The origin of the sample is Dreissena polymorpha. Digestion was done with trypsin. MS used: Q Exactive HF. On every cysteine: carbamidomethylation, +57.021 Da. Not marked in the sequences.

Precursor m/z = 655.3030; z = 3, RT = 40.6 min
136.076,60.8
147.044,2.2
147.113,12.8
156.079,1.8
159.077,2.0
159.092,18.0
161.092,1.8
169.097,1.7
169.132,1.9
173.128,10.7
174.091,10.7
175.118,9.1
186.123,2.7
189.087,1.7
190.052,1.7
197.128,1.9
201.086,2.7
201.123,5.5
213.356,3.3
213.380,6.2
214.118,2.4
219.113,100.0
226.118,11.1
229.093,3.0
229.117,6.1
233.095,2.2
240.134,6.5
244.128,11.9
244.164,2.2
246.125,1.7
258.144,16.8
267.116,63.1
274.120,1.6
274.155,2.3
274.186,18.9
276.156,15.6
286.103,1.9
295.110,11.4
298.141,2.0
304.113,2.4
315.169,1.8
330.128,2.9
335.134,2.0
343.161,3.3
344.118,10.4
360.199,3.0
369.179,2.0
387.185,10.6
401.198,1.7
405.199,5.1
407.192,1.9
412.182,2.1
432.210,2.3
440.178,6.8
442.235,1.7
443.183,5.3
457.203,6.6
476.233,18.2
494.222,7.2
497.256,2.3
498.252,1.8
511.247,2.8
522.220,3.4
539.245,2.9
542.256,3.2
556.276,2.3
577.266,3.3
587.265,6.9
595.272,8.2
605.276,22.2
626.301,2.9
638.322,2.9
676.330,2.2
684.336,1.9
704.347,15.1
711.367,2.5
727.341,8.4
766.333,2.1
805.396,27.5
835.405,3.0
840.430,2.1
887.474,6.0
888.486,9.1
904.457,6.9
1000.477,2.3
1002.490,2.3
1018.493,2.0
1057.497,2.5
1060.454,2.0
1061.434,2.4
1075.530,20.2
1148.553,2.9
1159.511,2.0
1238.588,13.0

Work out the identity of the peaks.
136.08 [Imm-Y] | 147.11 [y1] | 161.09 [int(TS-CO)] | 173.13 [int(VT-CO)] | 186.12 [int(NV-CO)] | 189.09 [int(TS)] | 201.09 [int(EA)] | 201.12 [int(VT)] | 214.12 [int(NV)] | 229.12 [int(VE)] | 233.10 [int(MT)] | 244.13 [int(DK)] | 258.14 [y2-H2O] | 267.12 [a2] | 276.16 [y2] | 286.10 [int(TSD-H2O)] | 295.11 [b2] | 304.11 [int(TSD)] | 315.17 [int(NVT)] | 330.13 [int(EAE)] | 335.13 [int(YGN)] | 387.19 [y3-H2O] | 405.20 [y3] | 407.19 [int(DKY)] | 432.21 [int(TSDK)] | 476.23 [y4] | 494.22 [int(SDKY)] | 522.22 [b9-NH3^2] | 587.27 [y5-H2O] | 605.28 [y5] | 704.35 [y6] | 805.40 [y7] | 835.41 [y15^2] | 904.46 [y8] | 1018.49 [y9] | 1060.45 [b9] | 1075.53 [y10] | 1159.51 [b10] | 1238.59 [y11]

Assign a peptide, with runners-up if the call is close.
* YMTSDKYGNVTVEAEEK (very high, 99%)
Likely also present: QGDSWTETGCLTEHGQR (3+), giving 175.12 [y1] | 360.20 [y3] | 497.26 [y4] | 626.30 [y5] | 840.43 [y7]